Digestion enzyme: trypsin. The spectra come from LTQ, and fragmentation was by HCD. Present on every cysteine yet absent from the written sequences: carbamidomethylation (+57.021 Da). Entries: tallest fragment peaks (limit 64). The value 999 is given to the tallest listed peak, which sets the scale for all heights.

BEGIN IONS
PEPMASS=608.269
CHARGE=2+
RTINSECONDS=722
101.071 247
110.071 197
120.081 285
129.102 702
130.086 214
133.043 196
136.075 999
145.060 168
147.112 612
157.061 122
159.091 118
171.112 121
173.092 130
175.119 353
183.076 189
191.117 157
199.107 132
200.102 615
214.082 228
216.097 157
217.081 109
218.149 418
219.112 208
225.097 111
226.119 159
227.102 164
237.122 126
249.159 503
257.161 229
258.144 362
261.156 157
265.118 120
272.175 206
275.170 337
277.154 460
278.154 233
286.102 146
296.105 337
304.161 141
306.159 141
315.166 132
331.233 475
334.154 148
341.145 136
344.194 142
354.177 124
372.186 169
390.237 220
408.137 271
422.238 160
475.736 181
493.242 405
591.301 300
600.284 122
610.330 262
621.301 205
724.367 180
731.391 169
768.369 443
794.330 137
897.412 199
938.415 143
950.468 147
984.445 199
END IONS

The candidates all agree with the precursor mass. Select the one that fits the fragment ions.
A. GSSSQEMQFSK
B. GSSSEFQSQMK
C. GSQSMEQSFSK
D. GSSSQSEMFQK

Pick B, GSSSEFQSQMK. Matched b and y ions per candidate: 4 for A, 8 for B, 2 for C and 6 for D.

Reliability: 99%
Peak annotations:
129.102 → y1-H2O
147.112 → y1
768.369 → y6
493.242 → y4
120.081 → immonium F
101.071 → immonium Q
278.154 → y2
214.082 → b3-H2O
130.086 → y1-NH3
621.301 → y5
984.445 → y8
897.412 → y7
145.060 → b2